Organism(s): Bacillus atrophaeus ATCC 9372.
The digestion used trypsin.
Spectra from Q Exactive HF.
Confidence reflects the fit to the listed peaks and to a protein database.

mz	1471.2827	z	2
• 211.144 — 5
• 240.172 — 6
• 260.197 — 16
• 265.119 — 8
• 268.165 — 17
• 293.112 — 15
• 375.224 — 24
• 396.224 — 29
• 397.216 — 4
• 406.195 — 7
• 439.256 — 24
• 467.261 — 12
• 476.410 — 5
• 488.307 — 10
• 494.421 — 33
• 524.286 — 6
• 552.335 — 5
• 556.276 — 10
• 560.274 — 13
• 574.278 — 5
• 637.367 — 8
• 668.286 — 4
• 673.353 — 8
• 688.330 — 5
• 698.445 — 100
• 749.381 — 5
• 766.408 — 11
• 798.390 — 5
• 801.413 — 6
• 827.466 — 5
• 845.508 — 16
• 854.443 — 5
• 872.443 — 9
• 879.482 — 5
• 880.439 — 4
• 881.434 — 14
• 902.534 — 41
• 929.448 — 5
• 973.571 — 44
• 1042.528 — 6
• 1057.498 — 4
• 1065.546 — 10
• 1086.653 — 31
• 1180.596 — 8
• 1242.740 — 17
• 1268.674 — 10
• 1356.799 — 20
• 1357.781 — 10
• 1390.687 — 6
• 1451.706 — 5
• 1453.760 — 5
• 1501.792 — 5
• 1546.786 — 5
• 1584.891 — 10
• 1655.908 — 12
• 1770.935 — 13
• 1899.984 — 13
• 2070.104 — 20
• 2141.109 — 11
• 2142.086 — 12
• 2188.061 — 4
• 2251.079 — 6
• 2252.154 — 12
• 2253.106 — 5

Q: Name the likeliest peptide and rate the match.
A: EYIPAVQAGLEDALDNGVIAGFPLIDIK (0.99)

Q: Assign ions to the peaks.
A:
mz,ion
260.197,y2
375.224,y3
488.307,y4
698.445,y6
845.508,y7
902.534,y8
973.571,y9
1086.653,y10
1242.740,y12
1356.799,y13
1584.891,y15
1655.908,y16
1770.935,y17
1899.984,y18
2070.104,y20
2141.109,y21
1268.674,y25^2
293.112,b2
406.195,b3
574.278,b5
673.353,b6
801.413,b7
872.443,b8
2252.154,y22-NH3
556.276,b5-H2O
854.443,b8-H2O
265.119,a2
211.144,int. IP
268.165,int. PAV
396.224,int. PAVQ
439.256,int. PLID
467.261,int. PAVQA
552.335,int. PLIDI

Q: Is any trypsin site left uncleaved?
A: None present.

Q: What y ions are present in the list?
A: y2, y3, y4, y6, y7, y8, y9, y10, y12, y13, y15, y16, y17, y18, y20, y21 and y25.

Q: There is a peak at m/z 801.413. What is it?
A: m/z: 801.413 | Ion: b7 | Description: the first 7 residues (EYIPAVQ), charge 1+